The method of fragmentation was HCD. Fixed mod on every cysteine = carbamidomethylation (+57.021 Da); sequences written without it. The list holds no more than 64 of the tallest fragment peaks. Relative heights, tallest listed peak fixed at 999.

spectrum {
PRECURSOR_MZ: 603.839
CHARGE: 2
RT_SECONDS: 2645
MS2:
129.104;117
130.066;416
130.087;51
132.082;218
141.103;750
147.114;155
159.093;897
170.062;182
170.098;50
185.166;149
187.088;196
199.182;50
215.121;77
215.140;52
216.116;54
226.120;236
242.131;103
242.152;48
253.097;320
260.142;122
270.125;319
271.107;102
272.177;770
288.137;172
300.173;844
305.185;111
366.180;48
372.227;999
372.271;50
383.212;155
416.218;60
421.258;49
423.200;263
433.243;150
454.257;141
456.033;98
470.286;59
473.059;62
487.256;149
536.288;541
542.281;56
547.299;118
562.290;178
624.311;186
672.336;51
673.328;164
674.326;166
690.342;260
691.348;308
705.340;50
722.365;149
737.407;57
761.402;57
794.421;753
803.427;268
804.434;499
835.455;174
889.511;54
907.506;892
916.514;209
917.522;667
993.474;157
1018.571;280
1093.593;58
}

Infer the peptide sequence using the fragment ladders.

The precursor at m/z 603.839, charge 2+, has a neutral mass of 1205.663 Da.

In the y series, reading runs from the C-terminus and begins at water plus a proton (19.018):
y1 147.114: +128.096 = K
y3 372.227: +225.113 = perhaps P + Q (order unknown)
y4 487.256: +115.029 = D
y5 624.311: +137.055 = H
y6 737.407: +113.096 = L/I
y7 794.421: +57.014 = G
y8 907.506: +113.085 = L/I
y9 1093.593: +186.087 = W
Intact peptide (MH+) less the final y ion: 113.08 = L/I

b series from the N-terminal end, starting value H+ (1.007):
b2 300.173: +299.166 = perhaps L/I + W (order unknown)
b4 470.286: +170.113 = perhaps A + V, or G + L/I (order unknown)
b(n) 835.455: +365.169 = a stretch that the mass alone does not identify
MH+ - H2O - last b ion: 353.21 = a stretch that the mass alone does not identify

Together the steps give LWLGLHD[225.113 Da]K, with each open stretch written as its mass. L = Leu or Ile.

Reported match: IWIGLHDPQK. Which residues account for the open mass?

PQ accounts for the 225.113 gap (calc. 225.111).
Its calculated mass is 1205.656 Da, and the precursor gives 1205.663.

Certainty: 0.99
Annotated peaks: 147.114 -> y1, 372.227 -> y3, 487.256 -> y4, 624.311 -> y5, 737.407 -> y6, 794.421 -> y7, 907.506 -> y8, 454.257 -> y8^2, 1093.593 -> y9, 547.299 -> y9^2, 300.173 -> b2, 470.286 -> b4, 835.455 -> b7, 129.104 -> y1-18, 130.087 -> y1-17, 272.177 -> a2, 226.120 -> internal-PQ, 253.097 -> internal-HD, 366.180 -> internal-LHD, 421.258 -> internal-IGLH, 423.200 -> internal-GLHD, 159.093 -> immonium W